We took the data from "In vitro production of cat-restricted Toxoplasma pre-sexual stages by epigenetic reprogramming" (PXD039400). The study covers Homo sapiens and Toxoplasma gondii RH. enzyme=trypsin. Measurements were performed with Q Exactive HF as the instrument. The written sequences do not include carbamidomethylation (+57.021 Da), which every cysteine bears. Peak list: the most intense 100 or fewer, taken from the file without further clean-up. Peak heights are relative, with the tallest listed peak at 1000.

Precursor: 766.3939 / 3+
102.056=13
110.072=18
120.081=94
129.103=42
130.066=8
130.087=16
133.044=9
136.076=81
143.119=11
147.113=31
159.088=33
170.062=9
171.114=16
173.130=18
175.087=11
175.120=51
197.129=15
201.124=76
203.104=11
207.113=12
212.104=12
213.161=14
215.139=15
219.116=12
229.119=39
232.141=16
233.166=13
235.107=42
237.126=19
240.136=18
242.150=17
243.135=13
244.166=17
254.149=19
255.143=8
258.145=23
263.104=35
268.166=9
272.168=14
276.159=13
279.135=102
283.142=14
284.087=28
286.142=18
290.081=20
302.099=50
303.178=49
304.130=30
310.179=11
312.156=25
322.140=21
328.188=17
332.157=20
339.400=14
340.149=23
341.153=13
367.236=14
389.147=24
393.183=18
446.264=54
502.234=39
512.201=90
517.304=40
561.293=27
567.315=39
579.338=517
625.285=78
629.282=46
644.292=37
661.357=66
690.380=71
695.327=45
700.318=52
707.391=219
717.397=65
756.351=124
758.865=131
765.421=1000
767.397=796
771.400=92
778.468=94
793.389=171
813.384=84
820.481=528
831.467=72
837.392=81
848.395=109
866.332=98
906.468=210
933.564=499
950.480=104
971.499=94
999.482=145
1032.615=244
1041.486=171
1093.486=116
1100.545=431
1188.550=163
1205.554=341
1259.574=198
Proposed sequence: EVEGDLLGYCEVILQPHLGR
Match probability: 99%
PTMs: only the fixed ones | Monoisotopic mass: 2296.1522 Da | Error: +3.4 ppm | Backbone bonds with an ion: 9 of 19 | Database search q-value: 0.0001 | Protein match: Acetyltransferase domain-containing protein (BN1205_103473, V4ZH81) | Position in protein: 425-444 | Residues whose order the peaks leave open: E1-V2, E3-L7, G8-Y9, C10-V12, P16-L18
Interpreted peaks: 102.06 [a1], 110.07 [imm H], 133.04 [imm C(cam)], 136.08 [imm Y], 175.12 [y1], 201.12 [a2], 229.12 [b2], 232.14 [y2], 284.09 [internal EGD-H2O], 286.14 [internal VEG], 302.10 [internal EGD], 340.15 [b3-H2O], 389.15 [internal CEV], 502.23 [internal CEVI], 512.20 [b5-H2O], 579.34 [y5], 625.29 [b6-H2O], 661.36 [y11++], 707.39 [y6], 771.40 [y13++], 820.48 [y7], 933.56 [y8]